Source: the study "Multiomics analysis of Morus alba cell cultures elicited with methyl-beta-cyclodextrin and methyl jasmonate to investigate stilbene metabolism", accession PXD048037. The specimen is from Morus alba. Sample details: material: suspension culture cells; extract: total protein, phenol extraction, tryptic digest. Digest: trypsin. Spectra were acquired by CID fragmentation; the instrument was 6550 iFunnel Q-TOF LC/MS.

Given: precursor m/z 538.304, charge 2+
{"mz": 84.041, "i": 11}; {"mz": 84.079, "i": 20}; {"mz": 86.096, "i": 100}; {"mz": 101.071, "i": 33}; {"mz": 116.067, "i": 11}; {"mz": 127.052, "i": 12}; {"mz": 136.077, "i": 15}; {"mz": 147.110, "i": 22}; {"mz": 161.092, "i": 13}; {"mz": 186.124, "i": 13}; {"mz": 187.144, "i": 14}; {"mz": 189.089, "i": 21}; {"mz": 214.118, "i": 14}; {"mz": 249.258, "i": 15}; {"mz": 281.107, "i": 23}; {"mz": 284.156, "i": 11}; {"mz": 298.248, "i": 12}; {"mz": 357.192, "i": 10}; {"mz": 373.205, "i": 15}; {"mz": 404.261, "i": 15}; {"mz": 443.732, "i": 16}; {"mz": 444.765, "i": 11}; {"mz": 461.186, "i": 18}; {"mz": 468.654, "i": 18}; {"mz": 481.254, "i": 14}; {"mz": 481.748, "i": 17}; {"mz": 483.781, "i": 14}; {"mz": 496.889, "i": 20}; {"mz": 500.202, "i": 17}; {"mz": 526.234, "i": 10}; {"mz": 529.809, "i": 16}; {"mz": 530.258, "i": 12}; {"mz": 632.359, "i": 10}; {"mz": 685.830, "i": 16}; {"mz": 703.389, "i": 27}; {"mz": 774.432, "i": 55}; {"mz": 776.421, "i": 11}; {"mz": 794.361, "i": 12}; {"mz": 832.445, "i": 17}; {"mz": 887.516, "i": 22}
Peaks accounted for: [(147.110, "y1 +K"), (632.359, "y6"), (703.389, "y7 +A"), (774.432, "y8 +A"), (887.516, "y9 +I"), (189.089, "b2 +ST"), (373.205, "b4 +IA"), (284.156, "b3-H2O"), (161.092, "a2"), (84.079, "K-NH3 immonium"), (86.096, "L/I immonium")]
Peptide candidates:
1) STIAAVEGISK, 99%
PTMs: none
Elemental formula: C46H82N12O17
Calculated monoisotopic mass: 1074.5921 Da
Bonds covered: 5 of 10
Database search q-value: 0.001
Source protein: Cysteine proteinase RD21a (L484_008884, W9RJD1)
Protein positions: 162-172
Observed mass: 1074.593 Da
Residues whose order the peaks leave open: S1-T2, V6-S10